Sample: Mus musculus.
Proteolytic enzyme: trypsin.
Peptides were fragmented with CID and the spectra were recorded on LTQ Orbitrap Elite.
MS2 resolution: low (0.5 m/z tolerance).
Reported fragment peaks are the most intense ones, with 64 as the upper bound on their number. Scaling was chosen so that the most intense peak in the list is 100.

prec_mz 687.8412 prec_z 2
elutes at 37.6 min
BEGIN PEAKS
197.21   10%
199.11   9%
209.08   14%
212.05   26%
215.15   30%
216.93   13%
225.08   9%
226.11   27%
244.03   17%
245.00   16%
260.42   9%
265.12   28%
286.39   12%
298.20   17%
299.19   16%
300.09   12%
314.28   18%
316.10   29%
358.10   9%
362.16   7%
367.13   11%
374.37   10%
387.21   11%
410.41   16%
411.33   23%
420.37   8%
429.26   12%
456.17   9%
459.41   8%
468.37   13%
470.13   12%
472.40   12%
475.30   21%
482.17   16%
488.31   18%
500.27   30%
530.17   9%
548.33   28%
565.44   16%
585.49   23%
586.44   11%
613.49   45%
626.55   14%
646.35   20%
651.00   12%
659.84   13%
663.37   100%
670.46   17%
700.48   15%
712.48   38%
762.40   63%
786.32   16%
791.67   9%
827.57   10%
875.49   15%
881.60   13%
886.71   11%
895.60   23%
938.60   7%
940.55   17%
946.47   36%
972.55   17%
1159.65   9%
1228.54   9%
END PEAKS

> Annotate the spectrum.
362.16 y3, 548.33 y5, 663.37 y6, 762.40 y7, 875.49 y8, 946.47 y9, 316.10 b3, 429.26 b4, 500.27 b5, 613.49 b6, 712.48 b7, 827.57 b8, 1228.54 b12, 459.41 y4-H2O, 646.35 y6-NH3, 298.20 b3-H2O

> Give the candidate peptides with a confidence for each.
ADELALVDADTNK
Assignment confidence: secure, 99%

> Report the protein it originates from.
L-lactate dehydrogenase C chain (Ldhc, P00342), residues 45 to 57; number of other genes with the same peptide: 1.

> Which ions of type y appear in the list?
y3, y5, y6, y7, y8 and y9.

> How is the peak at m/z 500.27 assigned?
Assignment for m/z 500.27: b5, i.e. the first 5 residues (ADELA), charge 1+.